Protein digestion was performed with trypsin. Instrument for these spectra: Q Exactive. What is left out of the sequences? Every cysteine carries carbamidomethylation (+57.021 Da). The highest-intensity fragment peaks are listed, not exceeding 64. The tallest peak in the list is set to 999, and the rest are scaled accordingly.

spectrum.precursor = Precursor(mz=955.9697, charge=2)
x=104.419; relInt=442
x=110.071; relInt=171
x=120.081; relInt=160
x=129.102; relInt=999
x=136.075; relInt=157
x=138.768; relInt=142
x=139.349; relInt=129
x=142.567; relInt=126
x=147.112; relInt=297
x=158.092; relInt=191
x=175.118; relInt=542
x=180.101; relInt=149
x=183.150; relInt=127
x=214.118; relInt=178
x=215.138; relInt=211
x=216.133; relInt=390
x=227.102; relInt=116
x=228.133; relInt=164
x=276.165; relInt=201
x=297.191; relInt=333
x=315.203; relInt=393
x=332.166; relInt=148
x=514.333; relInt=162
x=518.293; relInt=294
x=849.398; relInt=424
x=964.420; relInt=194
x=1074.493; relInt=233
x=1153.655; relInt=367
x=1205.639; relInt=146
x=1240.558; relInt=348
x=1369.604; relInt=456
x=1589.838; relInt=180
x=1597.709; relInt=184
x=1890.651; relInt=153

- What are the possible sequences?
  SKVNIEYIDSEDIETR (prob. 99%)

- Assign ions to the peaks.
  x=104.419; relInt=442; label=?
x=110.071; relInt=171; label=?
x=120.081; relInt=160; label=?
x=129.102; relInt=999; label=?
x=136.075; relInt=157; label=immonium Y
x=138.768; relInt=142; label=?
x=139.349; relInt=129; label=?
x=142.567; relInt=126; label=?
x=147.112; relInt=297; label=?
x=158.092; relInt=191; label=y1-NH3
x=175.118; relInt=542; label=y1
x=180.101; relInt=149; label=?
x=183.150; relInt=127; label=?
x=214.118; relInt=178; label=int VN
x=215.138; relInt=211; label=?
x=216.133; relInt=390; label=b2
x=227.102; relInt=116; label=?
x=228.133; relInt=164; label=int NI
x=276.165; relInt=201; label=y2
x=297.191; relInt=333; label=b3-H2O
x=315.203; relInt=393; label=b3
x=332.166; relInt=148; label=?
x=514.333; relInt=162; label=?
x=518.293; relInt=294; label=y4
x=849.398; relInt=424; label=y7
x=964.420; relInt=194; label=y8
x=1074.493; relInt=233; label=?
x=1153.655; relInt=367; label=?
x=1205.639; relInt=146; label=?
x=1240.558; relInt=348; label=y10
x=1369.604; relInt=456; label=y11
x=1589.838; relInt=180; label=?
x=1597.709; relInt=184; label=?
x=1890.651; relInt=153; label=?

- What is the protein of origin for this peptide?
  CTP synthase (pyrG, Q7WD72), residues 325 to 340.

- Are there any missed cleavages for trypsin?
  Count: 1. Location: after K2.